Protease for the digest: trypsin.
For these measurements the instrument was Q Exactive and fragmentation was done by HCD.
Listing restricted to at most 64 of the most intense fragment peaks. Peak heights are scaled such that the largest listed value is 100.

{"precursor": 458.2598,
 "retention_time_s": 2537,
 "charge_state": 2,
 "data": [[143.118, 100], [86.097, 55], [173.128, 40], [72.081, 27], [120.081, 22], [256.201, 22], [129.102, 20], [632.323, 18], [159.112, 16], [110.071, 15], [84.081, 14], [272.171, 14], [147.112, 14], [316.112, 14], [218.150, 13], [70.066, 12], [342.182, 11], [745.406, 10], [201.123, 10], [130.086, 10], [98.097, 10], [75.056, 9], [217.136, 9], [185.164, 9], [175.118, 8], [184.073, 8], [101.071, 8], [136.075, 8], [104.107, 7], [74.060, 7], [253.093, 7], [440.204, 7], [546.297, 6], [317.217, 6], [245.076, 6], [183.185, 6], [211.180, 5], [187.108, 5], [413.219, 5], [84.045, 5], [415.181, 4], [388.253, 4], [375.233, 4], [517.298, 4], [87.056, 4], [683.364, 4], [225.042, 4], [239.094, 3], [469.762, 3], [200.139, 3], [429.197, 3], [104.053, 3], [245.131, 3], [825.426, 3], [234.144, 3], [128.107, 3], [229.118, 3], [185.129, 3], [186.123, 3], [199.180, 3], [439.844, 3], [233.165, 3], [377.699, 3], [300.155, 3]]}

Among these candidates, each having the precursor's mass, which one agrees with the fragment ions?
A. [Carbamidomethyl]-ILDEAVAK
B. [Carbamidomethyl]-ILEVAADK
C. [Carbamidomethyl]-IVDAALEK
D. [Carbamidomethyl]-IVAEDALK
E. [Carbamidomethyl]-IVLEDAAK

A ([Carbamidomethyl]-ILDEAVAK).

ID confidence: 90%
Peak assignments:
72.081: imm(V)
84.045: imm(E-H2O)
84.081: imm(K-NH3)
86.097: imm(L/I)
129.102: y1-H2O
130.086: y1-NH3
143.118: a1
147.112: y1
200.139: y2-H2O
201.123: y2-NH3
218.150: y2
229.118: internal LD
245.076: internal DE
256.201: a2
300.155: internal EAV
316.112: internal DEA
317.217: y3
388.253: y4
415.181: internal DEAV
429.197: internal LDEA
517.298: y5
632.323: y6
745.406: y7